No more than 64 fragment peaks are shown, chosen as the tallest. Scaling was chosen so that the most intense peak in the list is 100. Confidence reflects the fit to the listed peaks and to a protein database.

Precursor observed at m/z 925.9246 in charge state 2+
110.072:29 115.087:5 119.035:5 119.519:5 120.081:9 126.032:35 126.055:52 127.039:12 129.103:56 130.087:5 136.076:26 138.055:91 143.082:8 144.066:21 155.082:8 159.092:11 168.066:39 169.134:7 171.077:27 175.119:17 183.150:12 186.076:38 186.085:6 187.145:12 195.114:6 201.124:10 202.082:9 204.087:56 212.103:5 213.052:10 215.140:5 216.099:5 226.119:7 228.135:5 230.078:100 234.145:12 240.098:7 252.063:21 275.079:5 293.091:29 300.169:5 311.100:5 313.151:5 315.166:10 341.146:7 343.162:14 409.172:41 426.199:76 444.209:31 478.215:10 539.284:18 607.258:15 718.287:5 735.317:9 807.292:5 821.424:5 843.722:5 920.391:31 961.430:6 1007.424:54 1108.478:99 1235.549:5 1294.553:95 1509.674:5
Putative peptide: DNLTLWTSGQQEDESK [almost certain, 99%]
Mods: none
Elemental formula: C77H119N21O32
Precursor mass error: +0.9 ppm
Backbone bonds with an ion: 11 of 15
Protein match: 14-3-3 domain-containing protein (A0A913Y920)
Residues: 231-246
Residues whose order the peaks leave open: D1-N2, G9-Q10, D13-E14, S15-K16
Assigned peaks: 230.078 b2 | 1108.478 y10 | 1294.553 y11 | 426.199 b4-H2O | 129.103 y1-H2O | 1007.424 y9 | 444.209 b4 | 920.391 y8 | 539.284 b5-H2O | 607.258 y5 | 343.162 b3 | 234.145 y2 | 187.145 int. LT-CO | 159.092 immonium W | 315.166 a3 | 478.215 y4 | 213.052 b2-NH3 | 735.317 y6 | 202.082 a2 | 186.085 int. GQ | 215.140 int. LT | 228.135 int. NL | 130.087 y1-NH3 | 718.287 y6-NH3 | 300.169 int. LW

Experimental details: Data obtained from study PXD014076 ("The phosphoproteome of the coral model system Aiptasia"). The sample originates from Exaiptasia diaphana. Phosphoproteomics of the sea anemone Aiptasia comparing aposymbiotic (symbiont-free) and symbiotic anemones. Enzyme: trypsin. Charge deconvolution was applied to those fragments whose charge was readable.